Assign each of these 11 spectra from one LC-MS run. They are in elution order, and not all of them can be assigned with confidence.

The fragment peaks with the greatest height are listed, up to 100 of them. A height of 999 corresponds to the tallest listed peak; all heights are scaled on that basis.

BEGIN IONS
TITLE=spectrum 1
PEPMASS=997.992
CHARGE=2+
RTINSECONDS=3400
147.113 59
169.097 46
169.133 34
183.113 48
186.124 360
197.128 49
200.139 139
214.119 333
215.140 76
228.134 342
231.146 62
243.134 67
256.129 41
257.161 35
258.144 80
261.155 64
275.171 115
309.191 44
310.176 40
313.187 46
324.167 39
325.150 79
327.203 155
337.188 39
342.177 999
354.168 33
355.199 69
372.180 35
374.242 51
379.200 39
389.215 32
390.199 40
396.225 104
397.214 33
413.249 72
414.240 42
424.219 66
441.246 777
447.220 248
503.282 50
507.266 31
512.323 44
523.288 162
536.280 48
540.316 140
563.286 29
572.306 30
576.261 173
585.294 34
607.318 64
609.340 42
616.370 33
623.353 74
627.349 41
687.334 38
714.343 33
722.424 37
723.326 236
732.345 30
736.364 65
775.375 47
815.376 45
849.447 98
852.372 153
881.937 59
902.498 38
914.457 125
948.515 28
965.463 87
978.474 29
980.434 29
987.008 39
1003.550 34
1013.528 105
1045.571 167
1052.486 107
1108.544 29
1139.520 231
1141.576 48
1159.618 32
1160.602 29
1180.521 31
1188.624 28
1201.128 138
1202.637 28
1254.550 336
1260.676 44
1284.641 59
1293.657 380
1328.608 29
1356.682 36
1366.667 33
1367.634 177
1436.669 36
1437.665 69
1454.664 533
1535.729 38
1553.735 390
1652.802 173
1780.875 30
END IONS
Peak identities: 147.113 -> y1, 275.171 -> y2, 390.199 -> y3, 447.220 -> y4, 576.261 -> y5, 723.326 -> y6, 852.372 -> y7, 965.463 -> y8, 1052.486 -> y9, 1139.520 -> y10, 1254.550 -> y11, 1367.634 -> y12, 1454.664 -> y13, 1553.735 -> y14, 1652.802 -> y15, 1780.875 -> y16, 214.119 -> b2, 342.177 -> b3, 441.246 -> b4, 540.316 -> b5, 627.349 -> b6, 257.161 -> y2-H2O, 258.144 -> y2-NH3, 1535.729 -> y14-H2O, 324.167 -> b3-H2O, 325.150 -> b3-NH3, 424.219 -> b4-NH3, 523.288 -> b5-NH3, 609.340 -> b6-H2O, 722.424 -> b7-H2O, 186.124 -> a2, 413.249 -> a4, 512.323 -> a5, 200.139 -> int VQ-CO, 215.140 -> int LE-CO, 228.134 -> int VQ, 243.134 -> int LE, 327.203 -> int VQV
First choice: NVQVVSLDSSLEFEGDQK selected as M+1
Reliability: confident
Share of listed intensity explained: 68%

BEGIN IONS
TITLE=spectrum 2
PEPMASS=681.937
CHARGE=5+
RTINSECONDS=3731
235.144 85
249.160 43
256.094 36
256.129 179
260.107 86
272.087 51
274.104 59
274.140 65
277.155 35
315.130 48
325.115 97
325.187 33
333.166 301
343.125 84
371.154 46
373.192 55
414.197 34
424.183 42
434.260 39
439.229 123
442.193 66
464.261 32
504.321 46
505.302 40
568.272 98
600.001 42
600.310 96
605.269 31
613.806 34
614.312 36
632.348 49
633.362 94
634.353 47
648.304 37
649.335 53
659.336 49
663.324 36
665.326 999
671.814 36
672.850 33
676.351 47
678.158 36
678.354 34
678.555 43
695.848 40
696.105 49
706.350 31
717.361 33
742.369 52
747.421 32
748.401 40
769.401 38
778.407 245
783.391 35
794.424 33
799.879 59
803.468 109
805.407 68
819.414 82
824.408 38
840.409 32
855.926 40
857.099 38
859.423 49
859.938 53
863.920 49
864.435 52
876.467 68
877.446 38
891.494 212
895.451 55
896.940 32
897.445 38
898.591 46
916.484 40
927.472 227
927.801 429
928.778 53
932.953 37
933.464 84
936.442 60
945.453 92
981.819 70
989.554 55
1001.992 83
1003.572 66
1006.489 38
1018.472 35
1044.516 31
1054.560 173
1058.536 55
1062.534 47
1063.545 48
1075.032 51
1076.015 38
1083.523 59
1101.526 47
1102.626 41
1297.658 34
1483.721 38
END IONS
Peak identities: 439.229 -> y3, 568.272 -> y4, 665.326 -> y5, 333.166 -> y5++, 778.407 -> y6, 891.494 -> y7, 1054.560 -> y8, 1297.658 -> y10, 649.335 -> y10++, 1483.721 -> y12, 742.369 -> y12++, 859.423 -> y14++, 932.953 -> y15++, 1006.489 -> y16++, 1075.032 -> y17++, 819.414 -> y20+++, 857.099 -> y21+++, 927.472 -> y23+++, 981.819 -> y24+++, 274.104 -> b3, 648.304 -> y5-NH3, 256.094 -> b3-H2O, 343.125 -> b4-H2O, 442.193 -> b5-H2O, 249.160 -> int YL-CO, 256.129 -> int SSV-H2O, 274.140 -> int SSV, 277.155 -> int YL, 325.187 -> int PNL, 632.348 -> int PNLGLH, 927.801 -> y23+++ 13C
First choice: ADSSVYPNLGLHHFFYAADDKYLIPEYTR selected as M+3
Reliability: probable
Share of listed intensity explained: 54%

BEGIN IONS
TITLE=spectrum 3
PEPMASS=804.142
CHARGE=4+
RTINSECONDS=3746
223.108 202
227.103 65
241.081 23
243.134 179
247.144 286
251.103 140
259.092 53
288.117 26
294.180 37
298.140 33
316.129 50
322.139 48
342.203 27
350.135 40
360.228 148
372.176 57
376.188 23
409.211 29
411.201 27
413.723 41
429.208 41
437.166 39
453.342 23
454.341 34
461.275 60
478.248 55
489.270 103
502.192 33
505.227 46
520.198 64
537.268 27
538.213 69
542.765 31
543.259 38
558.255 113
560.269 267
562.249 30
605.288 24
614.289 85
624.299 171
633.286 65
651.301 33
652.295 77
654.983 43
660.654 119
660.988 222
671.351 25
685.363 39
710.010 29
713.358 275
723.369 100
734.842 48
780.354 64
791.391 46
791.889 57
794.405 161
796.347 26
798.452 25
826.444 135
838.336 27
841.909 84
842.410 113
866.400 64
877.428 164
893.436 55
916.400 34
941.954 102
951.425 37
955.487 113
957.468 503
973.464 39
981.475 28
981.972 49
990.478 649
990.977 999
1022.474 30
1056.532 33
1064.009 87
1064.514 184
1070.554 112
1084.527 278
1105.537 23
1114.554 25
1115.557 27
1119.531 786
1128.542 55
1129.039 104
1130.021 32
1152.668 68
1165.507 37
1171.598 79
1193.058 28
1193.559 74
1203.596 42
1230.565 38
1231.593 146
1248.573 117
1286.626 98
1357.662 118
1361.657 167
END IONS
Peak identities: 866.400 -> y7, 1165.507 -> y10, 734.842 -> y12++, 791.391 -> y13++, 841.909 -> y14++, 877.428 -> y15++, 941.954 -> y16++, 990.478 -> y17++, 660.654 -> y17+++, 1064.009 -> y18++, 1128.542 -> y19++, 1193.058 -> y20++, 543.259 -> b5, 614.289 -> b6, 713.358 -> b7, 826.444 -> b8, 413.723 -> b8++, 955.487 -> b9, 478.248 -> b9++, 1084.527 -> b10, 542.765 -> b10++, 1231.593 -> b11, 1115.557 -> b20++, 652.295 -> y11-H2O++, 981.475 -> y17-H2O++, 981.972 -> y17-NH3++, 1119.531 -> y19-H2O++, 685.363 -> a7, 798.452 -> a8, 1056.532 -> a10, 1203.596 -> a11, 298.140 -> int PEA, 342.203 -> int VLE, 372.176 -> int LEE, 562.249 -> int PSDVY, 660.988 -> y17+++ 13C, 791.889 -> y13++ 13C, 842.410 -> y14++ 13C, 990.977 -> y17++ 13C, 1064.514 -> y18++ 13C, 1129.039 -> y19++ 13C, 1193.559 -> y20++ 13C
First choice: ARGEEAVLEEFPEATIFRPSDVYGQEDR selected as M+3
Reliability: confident
Share of listed intensity explained: 55%

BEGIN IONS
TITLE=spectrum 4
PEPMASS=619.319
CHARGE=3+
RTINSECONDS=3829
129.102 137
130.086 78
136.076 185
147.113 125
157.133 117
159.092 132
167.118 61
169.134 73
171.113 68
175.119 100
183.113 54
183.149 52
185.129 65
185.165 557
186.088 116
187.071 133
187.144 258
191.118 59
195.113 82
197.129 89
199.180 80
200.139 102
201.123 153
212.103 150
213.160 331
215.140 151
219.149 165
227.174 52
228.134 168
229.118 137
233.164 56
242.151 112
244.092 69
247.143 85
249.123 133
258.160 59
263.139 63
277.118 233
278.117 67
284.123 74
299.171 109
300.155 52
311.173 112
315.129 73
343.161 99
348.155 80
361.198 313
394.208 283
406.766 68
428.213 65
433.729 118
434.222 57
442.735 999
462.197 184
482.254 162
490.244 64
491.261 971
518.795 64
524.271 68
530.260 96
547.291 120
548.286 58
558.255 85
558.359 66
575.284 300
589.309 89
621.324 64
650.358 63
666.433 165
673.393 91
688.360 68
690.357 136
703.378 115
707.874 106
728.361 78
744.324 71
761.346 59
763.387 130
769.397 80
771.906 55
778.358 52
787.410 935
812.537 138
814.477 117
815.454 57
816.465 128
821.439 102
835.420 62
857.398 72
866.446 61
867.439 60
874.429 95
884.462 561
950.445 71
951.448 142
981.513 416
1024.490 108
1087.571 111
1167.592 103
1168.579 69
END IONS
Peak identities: 175.119 -> y1, 361.198 -> y2, 490.244 -> y3, 589.309 -> y4, 690.357 -> y5, 787.410 -> y6, 394.208 -> y6++, 884.462 -> y7, 442.735 -> y7++, 981.513 -> y8, 491.261 -> y8++, 277.118 -> b2, 348.155 -> b3, 462.197 -> b4, 575.284 -> b5, 688.360 -> b6, 874.429 -> b8, 769.397 -> y6-H2O, 866.446 -> y7-H2O, 867.439 -> y7-NH3, 433.729 -> y7-H2O++, 434.222 -> y7-NH3++, 482.254 -> y8-H2O++, 558.255 -> b5-NH3, 728.361 -> b7-NH3, 857.398 -> b8-NH3, 249.123 -> a2, 547.291 -> a5, 167.118 -> int PP-CO, 171.113 -> int IG, 183.113 -> int TV-H2O, 186.088 -> int AN, 187.071 -> int GE, 195.113 -> int PP, 199.180 -> int II-CO, 200.139 -> int NI-CO, 201.123 -> int TV, 227.174 -> int II, 228.134 -> int NI, 229.118 -> int VE, 284.123 -> int GEP, 299.171 -> int ANI, 300.155 -> int IGE, 315.129 -> int EAN, 428.213 -> int EANI, 524.271 -> int PPTVE, 621.324 -> int PPPTVE, 159.092 -> imm W
First choice: FEANIIGEPPPTVEWR selected as M+1
Reliability: confident
Share of listed intensity explained: 60%

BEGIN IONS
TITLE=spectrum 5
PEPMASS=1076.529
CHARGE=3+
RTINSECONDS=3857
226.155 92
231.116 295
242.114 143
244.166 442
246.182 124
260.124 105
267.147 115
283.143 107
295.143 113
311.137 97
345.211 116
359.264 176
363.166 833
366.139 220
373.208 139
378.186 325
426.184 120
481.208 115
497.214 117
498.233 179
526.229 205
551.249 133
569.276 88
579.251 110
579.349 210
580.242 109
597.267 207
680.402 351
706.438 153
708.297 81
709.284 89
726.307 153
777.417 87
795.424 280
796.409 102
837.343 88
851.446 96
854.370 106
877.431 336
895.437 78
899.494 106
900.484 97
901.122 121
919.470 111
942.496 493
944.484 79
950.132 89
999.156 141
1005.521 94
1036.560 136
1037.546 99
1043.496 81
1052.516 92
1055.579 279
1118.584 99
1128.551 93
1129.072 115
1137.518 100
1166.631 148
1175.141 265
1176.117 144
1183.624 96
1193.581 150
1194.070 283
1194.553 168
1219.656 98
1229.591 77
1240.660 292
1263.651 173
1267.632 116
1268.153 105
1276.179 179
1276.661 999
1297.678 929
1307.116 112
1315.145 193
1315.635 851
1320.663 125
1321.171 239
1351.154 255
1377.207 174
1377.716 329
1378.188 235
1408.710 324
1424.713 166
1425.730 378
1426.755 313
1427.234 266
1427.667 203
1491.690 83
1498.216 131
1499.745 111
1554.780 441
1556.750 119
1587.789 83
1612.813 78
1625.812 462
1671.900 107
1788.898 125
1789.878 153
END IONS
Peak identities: 244.166 -> y2, 900.484 -> y7, 1037.546 -> y8, 1587.789 -> y13, 1129.072 -> y18++, 1193.581 -> y19++, 1315.635 -> y21++, 1351.154 -> y22++, 1424.713 -> y23++, 950.132 -> y23+++, 1498.216 -> y24++, 999.156 -> y24+++, 231.116 -> b2, 378.186 -> b3, 1491.690 -> b24++, 226.155 -> y2-H2O, 1263.651 -> y10-NH3, 1425.730 -> y11-H2O, 1307.116 -> y21-NH3++
First choice: VMFFAPFEHQQYISGYDKHWELN(deam)LPK selected as M+2
Reliability: possible
Alternative assignments: VMFFAPFEHQ(deam)QYISGYDKHWELNLPK selected as M+2 (unlikely); VMFFAPFEHQQ(deam)YISGYDKHWELNLPK selected as M+2 (unlikely)

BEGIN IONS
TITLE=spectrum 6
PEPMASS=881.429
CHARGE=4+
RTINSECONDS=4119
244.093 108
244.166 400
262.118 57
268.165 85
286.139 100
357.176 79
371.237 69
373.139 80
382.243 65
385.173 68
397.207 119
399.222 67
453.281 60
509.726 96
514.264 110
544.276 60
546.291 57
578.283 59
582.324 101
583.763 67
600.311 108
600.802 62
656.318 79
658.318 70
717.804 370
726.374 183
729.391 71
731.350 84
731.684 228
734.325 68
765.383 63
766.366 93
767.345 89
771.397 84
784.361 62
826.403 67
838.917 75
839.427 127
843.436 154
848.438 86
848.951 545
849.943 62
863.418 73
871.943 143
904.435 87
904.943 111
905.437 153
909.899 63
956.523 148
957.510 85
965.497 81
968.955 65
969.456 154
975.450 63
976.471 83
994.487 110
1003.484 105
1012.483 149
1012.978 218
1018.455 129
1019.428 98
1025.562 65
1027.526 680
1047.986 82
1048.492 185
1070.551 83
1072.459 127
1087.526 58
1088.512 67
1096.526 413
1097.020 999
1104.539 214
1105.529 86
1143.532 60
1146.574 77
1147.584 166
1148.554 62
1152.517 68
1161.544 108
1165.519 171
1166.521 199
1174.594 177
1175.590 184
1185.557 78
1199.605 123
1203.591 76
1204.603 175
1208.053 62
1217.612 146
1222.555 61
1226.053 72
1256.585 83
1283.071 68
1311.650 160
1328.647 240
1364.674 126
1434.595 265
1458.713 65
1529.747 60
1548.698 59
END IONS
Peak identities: 244.166 -> y2, 1027.526 -> y10, 514.264 -> y10++, 1174.594 -> y11, 1311.650 -> y12, 1458.713 -> y13, 1529.747 -> y14, 765.383 -> y14++, 838.917 -> y15++, 904.435 -> y16++, 968.955 -> y17++, 1012.483 -> y18++, 1047.986 -> y19++, 1096.526 -> y20++, 731.350 -> y20+++, 382.243 -> b4, 453.281 -> b5, 582.324 -> b6, 729.391 -> b7, 843.436 -> b8, 956.523 -> b9, 1070.551 -> b10, 1199.605 -> b11, 600.311 -> b11++, 1328.647 -> b12, 1087.526 -> y20-H2O++, 1152.517 -> y21-NH3++, 826.403 -> b8-NH3, 268.165 -> int PVA, 357.176 -> int LNE, 385.173 -> int EPAS, 397.207 -> int PVAE, 544.276 -> int PVAEF, 658.318 -> int PVAEFN, 731.684 -> y20+++ 13C, 904.943 -> y16++ 13C, 905.437 -> y16++ 13C2, 969.456 -> y17++ 13C, 1012.978 -> y18++ 13C, 1048.492 -> y19++ 13C, 1097.020 -> y20++ 13C, 1175.590 -> y11 13C
First choice: GKPVAEFNLNEEPASEMFAFHFPGPC(cam)GTTLPK selected as M+3
Reliability: confident
Share of listed intensity explained: 51%

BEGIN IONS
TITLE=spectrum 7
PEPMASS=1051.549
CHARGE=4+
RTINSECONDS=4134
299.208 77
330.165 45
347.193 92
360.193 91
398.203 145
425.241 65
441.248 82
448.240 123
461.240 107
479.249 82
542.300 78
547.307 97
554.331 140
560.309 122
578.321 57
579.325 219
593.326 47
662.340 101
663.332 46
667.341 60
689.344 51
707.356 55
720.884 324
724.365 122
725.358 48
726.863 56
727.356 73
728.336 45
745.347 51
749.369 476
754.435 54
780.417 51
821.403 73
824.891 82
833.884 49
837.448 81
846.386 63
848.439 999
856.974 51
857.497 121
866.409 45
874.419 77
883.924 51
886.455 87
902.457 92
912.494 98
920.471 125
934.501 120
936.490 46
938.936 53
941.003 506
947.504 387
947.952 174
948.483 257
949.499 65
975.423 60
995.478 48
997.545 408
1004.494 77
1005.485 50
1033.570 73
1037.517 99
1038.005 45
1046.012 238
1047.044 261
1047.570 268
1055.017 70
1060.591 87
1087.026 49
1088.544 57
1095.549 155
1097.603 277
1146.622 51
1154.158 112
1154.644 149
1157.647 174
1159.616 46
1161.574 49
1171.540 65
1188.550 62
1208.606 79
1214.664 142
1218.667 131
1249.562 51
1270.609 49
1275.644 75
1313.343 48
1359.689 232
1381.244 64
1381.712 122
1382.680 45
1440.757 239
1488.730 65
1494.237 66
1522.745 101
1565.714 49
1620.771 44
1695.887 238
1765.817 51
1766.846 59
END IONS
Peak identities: 347.193 -> y3, 448.240 -> y4, 547.307 -> y5, 662.340 -> y6, 749.369 -> y7, 848.439 -> y8, 947.504 -> y9, 1060.591 -> y10, 1157.647 -> y11, 579.325 -> y11++, 1214.664 -> y12, 1440.757 -> y14, 720.884 -> y14++, 1695.887 -> y17, 912.494 -> y18++, 941.003 -> y19++, 997.545 -> y20++, 1097.603 -> y22++, 1154.158 -> y23++, 1218.667 -> y24++, 479.249 -> b4, 578.321 -> b5, 707.356 -> b6, 821.403 -> b7, 920.471 -> b8, 1565.714 -> b14, 833.884 -> b15++, 947.952 -> b17++, 1004.494 -> b18++, 1055.017 -> b19++, 330.165 -> y3-NH3, 360.193 -> b3-H2O, 461.240 -> b4-H2O, 560.309 -> b5-H2O, 689.344 -> b6-H2O, 902.457 -> b8-H2O, 824.891 -> b15-H2O++, 874.419 -> b16-H2O++, 938.936 -> b17-H2O++, 995.478 -> b18-H2O++, 1046.012 -> b19-H2O++, 1095.549 -> b20-H2O++, 299.208 -> int LGK, 593.326 -> int PEGPLV
First choice: YTLTVENVN(deam)GKDTETVELTVLGKPSAPEGPLVVSDVTAEK selected as M+2
Reliability: probable
Share of listed intensity explained: 61%

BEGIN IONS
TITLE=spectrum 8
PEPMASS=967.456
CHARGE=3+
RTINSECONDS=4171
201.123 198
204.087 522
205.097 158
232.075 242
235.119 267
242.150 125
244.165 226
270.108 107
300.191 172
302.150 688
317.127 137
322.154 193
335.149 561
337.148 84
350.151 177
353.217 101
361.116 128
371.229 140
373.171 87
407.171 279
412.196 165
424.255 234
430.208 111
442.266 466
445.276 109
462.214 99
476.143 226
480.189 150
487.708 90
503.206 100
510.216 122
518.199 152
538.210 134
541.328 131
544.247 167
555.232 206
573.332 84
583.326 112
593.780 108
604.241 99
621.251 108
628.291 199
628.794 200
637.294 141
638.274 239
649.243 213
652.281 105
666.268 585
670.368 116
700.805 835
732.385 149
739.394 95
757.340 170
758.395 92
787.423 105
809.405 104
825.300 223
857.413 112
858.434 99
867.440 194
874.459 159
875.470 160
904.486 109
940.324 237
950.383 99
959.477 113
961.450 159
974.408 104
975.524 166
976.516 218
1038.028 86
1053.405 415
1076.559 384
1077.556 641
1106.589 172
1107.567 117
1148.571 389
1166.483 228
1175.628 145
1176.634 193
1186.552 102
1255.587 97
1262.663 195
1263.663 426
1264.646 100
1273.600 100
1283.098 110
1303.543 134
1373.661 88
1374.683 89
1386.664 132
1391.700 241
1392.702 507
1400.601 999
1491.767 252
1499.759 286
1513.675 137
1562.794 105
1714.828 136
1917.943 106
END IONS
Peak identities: 335.149 -> y2, 825.300 -> y6, 940.324 -> y7, 1053.405 -> y8, 1166.483 -> y9, 1303.543 -> y10, 652.281 -> y10++, 1400.601 -> y11, 700.805 -> y11++, 1513.675 -> y12, 757.340 -> y12++, 857.413 -> y14++, 1148.571 -> y19++, 232.075 -> b2, 361.116 -> b3, 476.143 -> b4, 604.241 -> b5, 974.408 -> b8, 487.708 -> b8++, 544.247 -> b9++, 1186.552 -> b10, 593.780 -> b10++, 1273.600 -> b11, 637.294 -> b11++, 1386.664 -> b12, 1499.759 -> b13, 867.440 -> b15++, 1038.028 -> b18++, 1283.098 -> b22++, 518.199 -> y8-H2O++, 1255.587 -> b11-H2O, 628.291 -> b11-H2O++, 628.794 -> b11-NH3++, 858.434 -> b15-H2O++, 961.450 -> precursor-NH3+++, 300.191 -> int IVS, 373.171 -> int EDK, 583.326 -> int PLC(cam)IV
First choice: AC(cam)EDKPLC(cam)IVSILPHILDC(cam)QSDC(cam)R selected as M+1
Reliability: confident
Share of listed intensity explained: 40%

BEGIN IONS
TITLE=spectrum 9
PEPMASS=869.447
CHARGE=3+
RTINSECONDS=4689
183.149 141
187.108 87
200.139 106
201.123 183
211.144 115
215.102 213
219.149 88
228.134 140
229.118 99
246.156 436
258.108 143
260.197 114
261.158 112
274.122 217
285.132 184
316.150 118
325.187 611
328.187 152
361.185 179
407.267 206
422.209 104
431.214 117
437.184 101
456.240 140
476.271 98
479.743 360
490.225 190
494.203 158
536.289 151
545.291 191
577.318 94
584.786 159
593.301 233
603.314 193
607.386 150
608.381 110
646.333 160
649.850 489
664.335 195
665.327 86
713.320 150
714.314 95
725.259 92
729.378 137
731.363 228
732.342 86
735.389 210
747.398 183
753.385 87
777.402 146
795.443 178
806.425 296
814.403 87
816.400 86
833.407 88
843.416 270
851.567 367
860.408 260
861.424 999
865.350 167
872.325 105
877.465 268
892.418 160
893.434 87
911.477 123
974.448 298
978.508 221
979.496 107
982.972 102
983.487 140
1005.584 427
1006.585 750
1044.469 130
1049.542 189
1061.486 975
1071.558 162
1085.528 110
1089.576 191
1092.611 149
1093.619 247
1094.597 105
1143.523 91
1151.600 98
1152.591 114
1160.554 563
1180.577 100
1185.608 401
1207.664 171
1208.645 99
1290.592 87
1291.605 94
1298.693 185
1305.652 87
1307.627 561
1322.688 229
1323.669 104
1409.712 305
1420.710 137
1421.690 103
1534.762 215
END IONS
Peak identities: 246.156 -> y2, 361.185 -> y3, 490.225 -> y4, 603.314 -> y5, 731.363 -> y6, 860.408 -> y7, 974.448 -> y8, 1061.486 -> y9, 1160.554 -> y10, 1307.627 -> y11, 1420.710 -> y12, 1534.762 -> y13, 285.132 -> b2, 545.291 -> b4, 646.333 -> b5, 861.424 -> b7, 431.214 -> b7++, 479.743 -> b8++, 1071.558 -> b9, 536.289 -> b9++, 1185.608 -> b10, 593.301 -> b10++, 1298.693 -> b11, 649.850 -> b11++, 1180.577 -> b20++, 1044.469 -> y9-NH3, 1143.523 -> y10-NH3, 1290.592 -> y11-NH3, 1152.591 -> y20-NH3++, 729.378 -> b6-H2O, 843.416 -> b7-H2O, 422.209 -> b7-H2O++, 584.786 -> b10-NH3++, 1049.542 -> b18-H2O++, 183.149 -> int PL-CO, 187.108 -> int VS, 200.139 -> int LN-CO, 211.144 -> int PL, 228.134 -> int LN, 258.108 -> int EQ, 261.158 -> int FL, 325.187 -> int NPL, 1291.605 -> y11-NH3 13C
First choice: HFFLTTNPLNIFVSNEQLEDAR selected as M+1
Reliability: probable
Share of listed intensity explained: 54%

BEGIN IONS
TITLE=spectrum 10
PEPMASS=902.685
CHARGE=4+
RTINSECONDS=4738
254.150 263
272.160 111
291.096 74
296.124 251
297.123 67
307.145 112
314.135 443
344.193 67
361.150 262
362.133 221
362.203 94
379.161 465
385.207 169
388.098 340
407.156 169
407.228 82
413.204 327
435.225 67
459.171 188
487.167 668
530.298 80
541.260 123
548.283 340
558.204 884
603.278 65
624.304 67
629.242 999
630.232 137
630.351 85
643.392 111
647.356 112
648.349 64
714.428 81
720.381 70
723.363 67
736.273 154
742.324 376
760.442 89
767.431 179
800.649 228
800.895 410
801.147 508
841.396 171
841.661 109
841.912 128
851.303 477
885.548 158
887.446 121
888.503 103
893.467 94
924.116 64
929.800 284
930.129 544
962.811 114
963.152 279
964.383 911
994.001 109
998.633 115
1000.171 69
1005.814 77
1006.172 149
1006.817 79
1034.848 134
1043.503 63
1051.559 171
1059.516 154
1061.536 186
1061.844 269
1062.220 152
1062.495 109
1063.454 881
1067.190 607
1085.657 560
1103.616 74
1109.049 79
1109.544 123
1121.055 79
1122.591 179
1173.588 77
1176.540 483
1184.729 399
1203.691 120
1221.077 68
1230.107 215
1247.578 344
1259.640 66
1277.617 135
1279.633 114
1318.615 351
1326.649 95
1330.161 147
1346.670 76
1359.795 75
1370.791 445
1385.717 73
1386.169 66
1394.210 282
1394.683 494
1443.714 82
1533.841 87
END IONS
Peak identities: 362.203 -> y3, 548.283 -> y4, 647.356 -> y5, 760.442 -> y6, 888.503 -> y7, 1051.559 -> y8, 1122.591 -> y9, 1259.640 -> y10, 1346.670 -> y11, 994.001 -> y16++, 1059.516 -> y17++, 1109.049 -> y18++, 1230.107 -> y20++, 1279.633 -> y21++, 1330.161 -> y22++, 1394.210 -> y24++, 929.800 -> y24+++, 1443.714 -> y25++, 962.811 -> y25+++, 1005.814 -> y26+++, 1034.848 -> y27+++, 1067.190 -> y28+++, 407.156 -> b4, 344.193 -> y3-H2O, 1221.077 -> y20-H2O++, 379.161 -> a4, 930.129 -> y24+++ 13C, 963.152 -> y25+++ 13C, 1109.544 -> y18++ 13C
First choice: GDAYPSEVGATVNQVMHELNFSHAYQLVWQSK selected as M+2
Reliability: confident
Share of listed intensity explained: 24%

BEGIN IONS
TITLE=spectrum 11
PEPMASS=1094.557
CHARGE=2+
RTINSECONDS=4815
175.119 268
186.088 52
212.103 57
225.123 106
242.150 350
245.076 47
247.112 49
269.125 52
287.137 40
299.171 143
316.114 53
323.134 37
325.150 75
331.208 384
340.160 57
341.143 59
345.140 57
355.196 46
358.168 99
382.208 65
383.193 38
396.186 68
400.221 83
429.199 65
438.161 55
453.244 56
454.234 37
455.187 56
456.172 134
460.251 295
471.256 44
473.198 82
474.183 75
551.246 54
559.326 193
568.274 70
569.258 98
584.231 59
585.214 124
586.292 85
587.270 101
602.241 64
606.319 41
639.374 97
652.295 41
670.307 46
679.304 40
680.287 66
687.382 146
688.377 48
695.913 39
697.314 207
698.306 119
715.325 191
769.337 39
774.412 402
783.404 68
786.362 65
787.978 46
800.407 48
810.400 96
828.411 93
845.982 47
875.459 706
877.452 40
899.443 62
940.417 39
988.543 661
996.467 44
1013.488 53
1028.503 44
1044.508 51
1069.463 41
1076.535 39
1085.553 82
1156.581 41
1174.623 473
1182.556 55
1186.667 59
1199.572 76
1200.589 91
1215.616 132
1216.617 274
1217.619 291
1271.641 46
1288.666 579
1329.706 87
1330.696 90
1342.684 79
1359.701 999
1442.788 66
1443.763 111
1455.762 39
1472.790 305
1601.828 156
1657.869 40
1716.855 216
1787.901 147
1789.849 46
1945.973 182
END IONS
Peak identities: 175.119 -> y1, 331.208 -> y3, 460.251 -> y4, 559.326 -> y5, 687.382 -> y6, 774.412 -> y7, 875.459 -> y8, 988.543 -> y9, 1174.623 -> y10, 1288.666 -> y11, 1359.701 -> y12, 1472.790 -> y13, 1601.828 -> y14, 1716.855 -> y15, 1787.901 -> y16, 1945.973 -> y18, 242.150 -> b2, 299.171 -> b3, 400.221 -> b4, 471.256 -> b5, 715.325 -> b7, 828.411 -> b8, 899.443 -> b9, 1013.488 -> b10, 1199.572 -> b11, 1271.641 -> y11-NH3, 1342.684 -> y12-NH3, 1455.762 -> y13-NH3, 1028.503 -> y19-H2O++, 225.123 -> b2-NH3, 382.208 -> b4-H2O, 383.193 -> b4-NH3, 453.244 -> b5-H2O, 454.234 -> b5-NH3, 568.274 -> b6-H2O, 569.258 -> b6-NH3, 697.314 -> b7-H2O, 698.306 -> b7-NH3, 810.400 -> b8-H2O, 996.467 -> b10-NH3, 1085.553 -> precursor-NH3++, 186.088 -> int QG, 245.076 -> int DE, 269.125 -> int QGT-H2O, 287.137 -> int QGT, 316.114 -> int ADE, 345.140 -> int GTAD, 429.199 -> int ADEI
First choice: IQGTADEIANWLTSQVEGVR selected as M+1
Reliability: confident
Share of listed intensity explained: 70%

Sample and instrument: The specimen is from Psylliodes chrysocephalus. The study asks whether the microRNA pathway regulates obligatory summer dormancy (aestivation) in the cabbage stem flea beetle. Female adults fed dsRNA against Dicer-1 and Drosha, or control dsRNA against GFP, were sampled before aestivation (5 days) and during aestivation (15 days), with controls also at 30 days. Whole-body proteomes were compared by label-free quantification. Peptides were generated by digestion with trypsin. Precursors were fragmented using HCD; instrument: Q Exactive.